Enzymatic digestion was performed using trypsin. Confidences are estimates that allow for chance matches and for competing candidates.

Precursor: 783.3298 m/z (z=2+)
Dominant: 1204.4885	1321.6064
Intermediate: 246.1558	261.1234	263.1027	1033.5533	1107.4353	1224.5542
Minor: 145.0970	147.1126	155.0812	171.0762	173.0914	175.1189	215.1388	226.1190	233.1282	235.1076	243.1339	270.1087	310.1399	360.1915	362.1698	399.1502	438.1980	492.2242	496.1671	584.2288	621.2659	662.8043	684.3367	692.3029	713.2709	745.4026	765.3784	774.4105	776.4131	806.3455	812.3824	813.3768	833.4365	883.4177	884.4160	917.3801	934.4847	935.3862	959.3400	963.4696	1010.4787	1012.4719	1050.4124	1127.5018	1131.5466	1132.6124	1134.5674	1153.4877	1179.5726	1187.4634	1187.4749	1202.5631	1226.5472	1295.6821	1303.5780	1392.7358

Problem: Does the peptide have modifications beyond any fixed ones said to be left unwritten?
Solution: Nope.

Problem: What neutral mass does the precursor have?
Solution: 1564.645 Da, calculated as (m/z − 1.00728) × 2.

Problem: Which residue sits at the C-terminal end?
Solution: Residue: arginine (R).

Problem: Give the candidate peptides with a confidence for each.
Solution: FDVPGDENAEMDAR (99%)

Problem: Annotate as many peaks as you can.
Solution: 175.1189 = y(1); 246.1558 = y(2); 492.2242 = y(4); 621.2659 = y(5); 692.3029 = y(6); 806.3455 = y(7); 935.3862 = y(8); 1050.4124 = y(9); 1107.4353 = y(10); 1204.4885 = y(11); 263.1027 = b(2); 362.1698 = b(3); 917.3801 = y(8)-H2O; 1187.4634 = b(11)-H2O; 235.1076 = a(2); 155.0812 = int(PG); 270.1087 = int(PGD); 399.1502 = int(PGDE); 584.2288 = int(PGDENA)
Looks chimeric with: TAPYVVTGSVDQTVK [z=2] - 147.1126 = y(1); 173.0914 = b(2); 776.4131 = y(7); 833.4365 = y(8); 934.4847 = y(9); 1033.5533 = y(10); 1132.6124 = y(11); 1295.6821 = y(12); 1392.7358 = y(13)